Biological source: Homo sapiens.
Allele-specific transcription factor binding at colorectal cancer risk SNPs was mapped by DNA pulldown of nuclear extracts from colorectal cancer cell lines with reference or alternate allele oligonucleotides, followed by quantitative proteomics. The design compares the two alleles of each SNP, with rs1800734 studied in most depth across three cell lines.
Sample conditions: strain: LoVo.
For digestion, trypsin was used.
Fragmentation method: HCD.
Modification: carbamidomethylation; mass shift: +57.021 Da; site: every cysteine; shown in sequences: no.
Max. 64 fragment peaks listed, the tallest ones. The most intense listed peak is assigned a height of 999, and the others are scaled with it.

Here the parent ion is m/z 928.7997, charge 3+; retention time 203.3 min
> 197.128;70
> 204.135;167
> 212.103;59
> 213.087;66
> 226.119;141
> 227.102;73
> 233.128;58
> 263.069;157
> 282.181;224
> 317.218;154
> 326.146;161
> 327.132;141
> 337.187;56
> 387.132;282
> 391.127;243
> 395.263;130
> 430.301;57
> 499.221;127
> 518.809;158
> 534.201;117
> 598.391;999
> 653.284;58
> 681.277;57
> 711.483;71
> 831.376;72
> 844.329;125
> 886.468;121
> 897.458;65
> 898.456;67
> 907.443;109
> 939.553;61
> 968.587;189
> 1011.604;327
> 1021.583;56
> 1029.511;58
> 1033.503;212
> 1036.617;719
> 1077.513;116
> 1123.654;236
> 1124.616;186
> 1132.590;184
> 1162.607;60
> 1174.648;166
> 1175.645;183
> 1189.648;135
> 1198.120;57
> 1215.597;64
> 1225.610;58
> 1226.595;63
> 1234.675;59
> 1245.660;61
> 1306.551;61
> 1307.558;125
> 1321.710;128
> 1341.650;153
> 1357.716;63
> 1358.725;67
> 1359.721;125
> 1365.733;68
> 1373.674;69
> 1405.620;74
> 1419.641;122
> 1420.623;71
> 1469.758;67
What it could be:
* M(+15.99)DQADAQFHFVLNQSPNNIPALLGK - 99%
Mods: oxidation on M1 | Chemical formula: C123H190N34O38S | Theoretical neutral mass: 2783.3701 Da | Source protein: RNA polymerase-associated protein CTR9 homolog (CTR9, Q6PD62) | Position in protein: 145-169 | Measured neutral mass: 2783.377 Da
Assignments: 204.135 (y2), 317.218 (y3), 430.301 (y4), 598.391 (y6), 711.483 (y7), 939.553 (y9), 1036.617 (y10), 518.809 (y10^2), 1123.654 (y11), 1365.733 (y13), 263.069 (b2), 391.127 (b3), 1306.551 (b11), 1419.641 (b12), 831.376 (b14^2), 1234.675 (y12-NH3), 327.132 (b3-CH4SO), 282.181 (IPA internal), 326.146 (PNN internal), 395.263 (IPAL internal)